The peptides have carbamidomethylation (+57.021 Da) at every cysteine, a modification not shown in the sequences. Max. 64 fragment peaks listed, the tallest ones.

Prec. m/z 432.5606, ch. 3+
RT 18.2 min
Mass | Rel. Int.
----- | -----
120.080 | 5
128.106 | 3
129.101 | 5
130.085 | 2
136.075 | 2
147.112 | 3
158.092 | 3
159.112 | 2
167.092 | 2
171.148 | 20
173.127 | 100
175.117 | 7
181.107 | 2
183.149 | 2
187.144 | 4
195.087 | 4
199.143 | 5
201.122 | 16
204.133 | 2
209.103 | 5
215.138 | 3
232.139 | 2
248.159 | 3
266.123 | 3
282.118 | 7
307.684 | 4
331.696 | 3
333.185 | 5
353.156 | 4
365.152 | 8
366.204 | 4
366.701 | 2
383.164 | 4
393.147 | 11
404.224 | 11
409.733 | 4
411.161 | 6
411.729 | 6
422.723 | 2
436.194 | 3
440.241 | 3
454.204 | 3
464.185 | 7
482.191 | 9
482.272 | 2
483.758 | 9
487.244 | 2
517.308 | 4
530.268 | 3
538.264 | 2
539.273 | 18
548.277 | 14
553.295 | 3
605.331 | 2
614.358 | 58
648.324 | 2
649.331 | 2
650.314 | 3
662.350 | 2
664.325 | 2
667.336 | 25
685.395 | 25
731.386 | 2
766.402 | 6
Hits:
- SLESGHAPLAGTR (99%)
PTMs: none
Monoisotopic mass: 1294.6630 Da
Precursor error: -2.3 ppm
Matched intensity: 64%
Bonds covered: 10 of 12
From protein: E3 ubiquitin-protein ligase UBR5 (ubr-5, G5EDT9)
Organism: Caenorhabditis elegans
Residues whose order the peaks leave open: S1-L2, G11-T12
Matched peaks: {"y_1-NH3": 158.092, "internal GH-CO": 167.092, "a_2": 173.127, "y_1": 175.117, "internal HA-CO": 181.107, "internal GH": 195.087, "b_2": 201.122, "internal HA": 209.103, "internal GHA": 266.123, "internal SGH": 282.118, "y_6^2": 307.684, "y_3": 333.185, "internal SGHA": 353.156, "y_4": 404.224, "internal ESGH": 411.161, "y_8^2": 411.729, "y_9^2": 440.241, "y_10^2": 483.758, "y_5": 517.308, "y_11-H2O^2": 539.273, "y_11^2": 548.277, "y_6": 614.358, "y_7": 685.395}

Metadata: The sample was sourced from Caenorhabditis elegans. Sample details: material: embryos; treatment: heat stress (26 °C); extract: GFP-Trap immunoprecipitation. Digestion enzyme: trypsin. Fragment spectra were generated by HCD and measured on Orbitrap Exploris 480.